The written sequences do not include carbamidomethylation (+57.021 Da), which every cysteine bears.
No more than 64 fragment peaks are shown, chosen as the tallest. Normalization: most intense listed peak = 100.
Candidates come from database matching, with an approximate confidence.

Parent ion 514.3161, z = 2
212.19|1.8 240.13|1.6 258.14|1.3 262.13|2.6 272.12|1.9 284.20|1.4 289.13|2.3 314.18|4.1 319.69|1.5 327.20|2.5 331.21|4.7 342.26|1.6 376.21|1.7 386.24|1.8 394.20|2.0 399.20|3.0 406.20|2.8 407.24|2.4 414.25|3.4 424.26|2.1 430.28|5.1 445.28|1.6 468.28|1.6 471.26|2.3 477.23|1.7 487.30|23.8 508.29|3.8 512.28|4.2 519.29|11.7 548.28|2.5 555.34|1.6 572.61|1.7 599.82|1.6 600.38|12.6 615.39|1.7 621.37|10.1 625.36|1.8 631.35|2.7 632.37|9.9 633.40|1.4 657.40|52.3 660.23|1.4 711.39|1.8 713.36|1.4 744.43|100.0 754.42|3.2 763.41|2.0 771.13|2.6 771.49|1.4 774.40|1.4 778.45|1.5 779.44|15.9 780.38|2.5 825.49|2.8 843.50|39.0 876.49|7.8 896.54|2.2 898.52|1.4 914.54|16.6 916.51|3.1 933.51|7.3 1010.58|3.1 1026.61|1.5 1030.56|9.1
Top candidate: LAVSGLGVVGR
Confidence: confident, 99%
Runners-up: -
Calculated mass: 1026.6186 Da; Error: -0.9 ppm; Intensity explained: 62%; Bonds covered: 8 of 10; Taxon: Mus musculus; Observed mass: 1026.618 Da
Annotation: 331.21 y3 +VGR; 430.28 y4 +V; 487.30 y5 +G; 600.38 y6 +L; 657.40 y7 +G; 744.43 y8 +S; 843.50 y9 +V; 914.54 y10 +A; 284.20 b3 +LAV; 314.18 y3-NH3; 825.49 y9-H2O; 258.14 int. AVS; 327.20 int. GLGV

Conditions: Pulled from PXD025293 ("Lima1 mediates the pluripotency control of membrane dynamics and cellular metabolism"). The sample material stems from Mus musculus. The study examines the role of Lima1 in mouse embryos and pluripotent stem cells, including its control by the naive pluripotency circuit and its function in membrane blebbing and mitochondrial energetics. This proteomics dataset identifies potential Lima1 interactors by proximity-dependent biotinylation followed by enrichment of biotinylated peptides. Experimental condition: treatment: proximity-dependent biotinylation of Lima1 interactors; extract: anti-biotin antibody enrichment of biotinylated peptides. Enzyme used for proteolysis: trypsin. The instrument in this experiment was timsTOF Pro. Where isotope peaks gave a fragment's charge, it was converted to its singly charged m/z.